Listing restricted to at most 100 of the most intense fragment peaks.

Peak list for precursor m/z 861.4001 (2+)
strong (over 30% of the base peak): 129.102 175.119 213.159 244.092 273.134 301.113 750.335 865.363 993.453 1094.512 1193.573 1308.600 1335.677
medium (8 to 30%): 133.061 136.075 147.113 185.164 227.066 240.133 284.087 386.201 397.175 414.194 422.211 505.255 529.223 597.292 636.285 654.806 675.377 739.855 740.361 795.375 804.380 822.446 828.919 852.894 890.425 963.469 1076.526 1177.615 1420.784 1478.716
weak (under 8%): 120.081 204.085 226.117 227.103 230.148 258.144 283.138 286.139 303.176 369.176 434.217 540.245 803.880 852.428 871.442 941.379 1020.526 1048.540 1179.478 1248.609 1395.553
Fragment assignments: 175.119 (y1 +R); 303.176 (y2 +Q); 434.217 (y3 +M); 505.255 (y4 +A); 636.285 (y5 +M); 750.335 (y6 +N); 865.363 (y7 +D); 993.453 (y8 +K); 1094.512 (y9 +T); 1193.573 (y10 +V); 597.292 (y10 2+); 1308.600 (y11 +D); 654.806 (y11 2+); 1478.716 (y13 +GI); 739.855 (y13 2+); 803.880 (y14 2+ +Q); 244.092 (b2 +DQ); 301.113 (b3 +G); 414.194 (b4 +I); 529.223 (b5 +D); 795.375 (y14-NH3 2+); 227.066 (b2-NH3); 284.087 (b3-NH3); 397.175 (b4-NH3); 386.201 (a4); 852.894 (precursor-NH3 2+); 230.148 (TK internal); 286.139 (GID internal); 740.361 (y13 2+ M+1); 804.380 (y14 2+ M+1)
Suggested sequence: DQGIDVTKDNMAMQR (near certain)
Modifications: none
Theoretical neutral mass: 1720.7873 Da
Explained intensity: 62%
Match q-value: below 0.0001

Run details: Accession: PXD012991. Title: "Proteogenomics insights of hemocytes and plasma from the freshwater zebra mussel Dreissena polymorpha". This sample is of Dreissena polymorpha origin. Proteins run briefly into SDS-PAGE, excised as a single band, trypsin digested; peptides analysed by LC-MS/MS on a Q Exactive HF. The digest was prepared with trypsin.